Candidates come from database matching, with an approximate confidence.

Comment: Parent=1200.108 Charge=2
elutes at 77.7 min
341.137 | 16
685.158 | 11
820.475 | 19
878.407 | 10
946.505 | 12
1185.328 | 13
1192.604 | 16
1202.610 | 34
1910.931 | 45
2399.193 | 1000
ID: DFILPNELETYDEKGDFLIK (toss-up)
Ion assignments:
341.137 | 16 = unassigned
685.158 | 11 = unassigned
820.475 | 19 = unassigned
878.407 | 10 = unassigned
946.505 | 12 = unassigned
1185.328 | 13 = unassigned
1192.604 | 16 = unassigned
1202.610 | 34 = unassigned
1910.931 | 45 = y16
2399.193 | 1000 = parent

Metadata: Sample source (organism): Flavobacterium johnsoniae. Sample conditions: medium: CYE medium. The protein sample was treated with trypsin for digestion. Instrument used: timsTOF Pro.